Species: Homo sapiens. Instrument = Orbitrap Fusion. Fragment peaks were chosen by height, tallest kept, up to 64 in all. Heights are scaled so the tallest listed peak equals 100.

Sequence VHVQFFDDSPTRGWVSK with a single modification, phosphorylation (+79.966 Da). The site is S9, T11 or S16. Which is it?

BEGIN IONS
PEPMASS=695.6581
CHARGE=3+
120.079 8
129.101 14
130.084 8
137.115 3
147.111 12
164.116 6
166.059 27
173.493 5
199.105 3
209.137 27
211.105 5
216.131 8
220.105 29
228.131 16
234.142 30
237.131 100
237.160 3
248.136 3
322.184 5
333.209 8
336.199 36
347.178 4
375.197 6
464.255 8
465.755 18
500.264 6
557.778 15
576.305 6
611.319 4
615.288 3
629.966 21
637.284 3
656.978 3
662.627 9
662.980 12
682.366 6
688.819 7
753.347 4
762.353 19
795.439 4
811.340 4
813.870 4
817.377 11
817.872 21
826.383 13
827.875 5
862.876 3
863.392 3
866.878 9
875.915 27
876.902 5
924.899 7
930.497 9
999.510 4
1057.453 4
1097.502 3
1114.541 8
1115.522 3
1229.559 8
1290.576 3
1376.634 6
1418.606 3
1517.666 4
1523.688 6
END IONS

For y(8)^2 at 465.755 and y(8) at 930.497, S9 gives a match and placement on T11 gives none. Ion evidence (y(2) at 234.142, y(8)^2 at 465.755 and y(8) at 930.497) fits S9, not S16. S9 is the site: VHVQFFDDS[Phospho]PTRGWVSK.

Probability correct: 99%
Labelled peaks: b(2) 237.13, b(3) 336.20, y(2) 234.14, y(15)-98^2 875.92, a(2) 209.14, y(13)-98^2 762.35, y(8)^2 465.76, internal-VQ 228.13, y(10)-98^2 557.78, y(1)-18 129.10, y(14)-98^2 826.38, y(1) 147.11, y(16)^3 662.63, y(8) 930.50, y(2)-18 216.13, imm(F) 120.08, b(4) 464.26, y(3) 333.21, y(10)-98 1114.54, y(1)-17 130.08, y(15)^2 924.90, y(12)-98^2 688.82, y(12)-98 1376.63, y(9)-98^2 500.26, y(5) 576.31, internal-VQF 375.20, b(14)-98^2 827.88, b(5) 611.32, y(13)^2 811.34, b(9)-98 1057.45, y(9) 1097.50, y(11)-98^2 615.29, internal-PT 199.11